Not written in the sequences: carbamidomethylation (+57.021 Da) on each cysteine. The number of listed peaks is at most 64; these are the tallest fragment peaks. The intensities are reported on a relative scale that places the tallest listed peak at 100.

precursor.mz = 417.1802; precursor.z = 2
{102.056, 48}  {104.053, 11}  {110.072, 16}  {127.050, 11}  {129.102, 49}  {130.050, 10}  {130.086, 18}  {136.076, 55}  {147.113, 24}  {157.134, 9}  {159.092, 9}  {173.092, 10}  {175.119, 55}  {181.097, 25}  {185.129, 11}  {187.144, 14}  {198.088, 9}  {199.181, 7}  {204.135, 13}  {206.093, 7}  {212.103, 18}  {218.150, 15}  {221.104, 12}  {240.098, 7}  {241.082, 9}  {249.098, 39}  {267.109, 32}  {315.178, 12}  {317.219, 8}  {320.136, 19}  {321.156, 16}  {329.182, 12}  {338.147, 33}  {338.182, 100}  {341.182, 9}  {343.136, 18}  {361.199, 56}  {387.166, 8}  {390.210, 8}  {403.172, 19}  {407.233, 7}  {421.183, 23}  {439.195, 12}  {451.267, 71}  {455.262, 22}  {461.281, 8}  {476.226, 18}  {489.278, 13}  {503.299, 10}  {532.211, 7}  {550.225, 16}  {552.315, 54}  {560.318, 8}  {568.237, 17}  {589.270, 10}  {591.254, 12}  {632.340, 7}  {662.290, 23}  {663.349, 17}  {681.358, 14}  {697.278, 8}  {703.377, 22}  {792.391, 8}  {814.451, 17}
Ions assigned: 175.119 [y1+ +R], 361.199 [y2+ +W], 476.226 [y3+ +D], 591.254 [y4+ +D], 662.290 [y5+ +A], 159.092 [W immonium]
Best hit: GNADDWR
Match confidence: 90%
Precursor error: -0.6 ppm
Bond coverage: 5 of 6
Likely co-fragmented peptide: EHATEETLYR, charge 3, m/z 416.87; its peaks: 267.109 [b2+], 338.147 [b3+], 338.182 [y2+], 439.195 [b4+], 451.267 [y3+], 552.315 [y4+], 568.237 [b5+], 681.358 [y5+], 697.278 [b6+]

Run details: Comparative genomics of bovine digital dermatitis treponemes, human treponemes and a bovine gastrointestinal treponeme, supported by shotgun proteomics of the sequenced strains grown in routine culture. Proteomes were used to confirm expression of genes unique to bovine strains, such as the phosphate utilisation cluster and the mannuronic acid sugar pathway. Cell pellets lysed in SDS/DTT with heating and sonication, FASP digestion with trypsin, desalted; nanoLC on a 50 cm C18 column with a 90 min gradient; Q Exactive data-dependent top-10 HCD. Recorded for this sample: organism: Treponema phagedenis; material: cell pellet. The proteins were cleaved with trypsin. The mass spectrometer used for acquisition was Q Exactive.